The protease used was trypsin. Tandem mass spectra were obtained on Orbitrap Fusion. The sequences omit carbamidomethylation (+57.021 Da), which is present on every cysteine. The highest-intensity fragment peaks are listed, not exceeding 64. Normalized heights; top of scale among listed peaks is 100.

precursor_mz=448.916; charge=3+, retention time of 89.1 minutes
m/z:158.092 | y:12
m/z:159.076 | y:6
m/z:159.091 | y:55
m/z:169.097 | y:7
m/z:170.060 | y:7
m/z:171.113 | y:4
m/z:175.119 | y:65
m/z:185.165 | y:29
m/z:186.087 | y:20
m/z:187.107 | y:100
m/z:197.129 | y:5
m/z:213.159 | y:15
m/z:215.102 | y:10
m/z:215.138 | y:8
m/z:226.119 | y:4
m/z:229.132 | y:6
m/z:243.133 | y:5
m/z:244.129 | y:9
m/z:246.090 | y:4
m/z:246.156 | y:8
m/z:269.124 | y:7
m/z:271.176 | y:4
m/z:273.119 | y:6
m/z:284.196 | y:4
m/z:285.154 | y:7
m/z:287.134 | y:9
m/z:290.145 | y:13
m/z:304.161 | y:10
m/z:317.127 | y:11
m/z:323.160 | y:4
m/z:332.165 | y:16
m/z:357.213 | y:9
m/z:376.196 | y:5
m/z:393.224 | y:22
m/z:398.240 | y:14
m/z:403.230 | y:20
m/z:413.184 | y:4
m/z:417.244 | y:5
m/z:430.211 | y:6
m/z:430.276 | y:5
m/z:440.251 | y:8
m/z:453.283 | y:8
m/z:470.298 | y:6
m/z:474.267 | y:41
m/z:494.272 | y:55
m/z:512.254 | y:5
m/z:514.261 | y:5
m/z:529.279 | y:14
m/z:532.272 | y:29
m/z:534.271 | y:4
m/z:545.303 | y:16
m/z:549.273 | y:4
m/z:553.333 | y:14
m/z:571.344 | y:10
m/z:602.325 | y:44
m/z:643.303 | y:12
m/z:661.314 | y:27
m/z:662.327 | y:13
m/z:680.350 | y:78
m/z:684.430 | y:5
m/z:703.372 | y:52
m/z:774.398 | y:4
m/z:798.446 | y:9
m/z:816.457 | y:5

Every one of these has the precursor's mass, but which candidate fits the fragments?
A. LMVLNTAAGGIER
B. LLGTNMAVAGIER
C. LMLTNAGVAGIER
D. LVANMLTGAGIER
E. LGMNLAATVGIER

D.

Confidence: 0.99
Fragment assignments: y1 at 175.119; y2 at 304.161; y3 at 417.244; y4 at 474.267; y5 at 545.303; y6 at 602.325; y7 at 703.372; y8 at 816.457; b2 at 213.159; b3 at 284.196; b4 at 398.240; b5 at 529.279; y1-NH3 at 158.092; y2-NH3 at 287.134; y8-H2O at 798.446; b5-NH3 at 512.254; a2 at 185.165; internal GAG at 186.087; internal VAN at 285.154; internal ANM at 317.127; internal ANML at 430.211